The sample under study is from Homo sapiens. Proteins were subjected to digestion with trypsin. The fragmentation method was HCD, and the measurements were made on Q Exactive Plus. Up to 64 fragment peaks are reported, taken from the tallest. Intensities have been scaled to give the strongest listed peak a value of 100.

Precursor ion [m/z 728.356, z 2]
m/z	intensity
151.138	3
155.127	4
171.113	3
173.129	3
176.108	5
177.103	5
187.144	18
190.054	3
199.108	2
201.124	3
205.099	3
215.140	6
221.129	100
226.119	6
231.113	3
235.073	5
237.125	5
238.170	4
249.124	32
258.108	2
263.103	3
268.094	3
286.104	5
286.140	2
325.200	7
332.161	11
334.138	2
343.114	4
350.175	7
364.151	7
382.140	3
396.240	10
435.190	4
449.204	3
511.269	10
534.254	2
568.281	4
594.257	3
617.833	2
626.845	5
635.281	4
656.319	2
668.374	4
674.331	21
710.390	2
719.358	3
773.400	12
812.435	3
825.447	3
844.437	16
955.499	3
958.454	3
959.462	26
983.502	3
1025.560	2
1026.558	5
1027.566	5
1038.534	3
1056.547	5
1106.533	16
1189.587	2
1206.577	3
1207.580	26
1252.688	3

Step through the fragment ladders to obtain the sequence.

Precursor m/z 728.356, charge 2+, neutral mass 1454.697 Da.

y ladder, starting at 19.018 for water plus a proton, read from the C-terminus:
y1 151.138: +132.120 = K(+4.03)
y2 238.170: +87.032 = S
y3 325.200: +87.030 = S
y4 396.240: +71.040 = A
y5 511.269: +115.029 = D
y6 674.331: +163.062 = Y
y7 773.400: +99.069 = V
y8 844.437: +71.037 = A
y9 959.462: +115.025 = D
y10 1106.533: +147.071 = F
y11 1207.580: +101.047 = T
What remains between the final y ion and the whole peptide (MH+)? 248.12 = tentatively F + T, order unknown

Here is the b series, read from the N-terminus and starting from a proton (1.007):
b2 249.124: +248.117 = tentatively F + T, order unknown
b3 350.175: +101.051 = T

Result: [gap 248.117]TFDAVYDASSK[Label:2H(4)], incomplete where a mass is shown.

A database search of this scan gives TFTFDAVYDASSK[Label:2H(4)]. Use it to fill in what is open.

248.117: TF, 248.116 by calculation
Peptide mass: 1454.687 Da (calculated).

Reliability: high, 99%
Peak labels: 151.138 [y1], 171.113 [int. AV], 221.129 [a2], 231.113 [b2-H2O], 238.170 [y2], 249.124 [b2], 263.103 [int. FD], 286.140 [int. DAV], 325.200 [y3], 332.161 [b3-H2O], 334.138 [int. FDA], 350.175 [b3], 364.151 [int. TFD], 396.240 [y4], 435.190 [int. TFDA], 449.204 [int. DAVY], 511.269 [y5], 594.257 [b5-H2O], 656.319 [y6-H2O], 674.331 [y6], 773.400 [y7], 844.437 [y8], 959.462 [y9], 1106.533 [y10], 1207.580 [y11]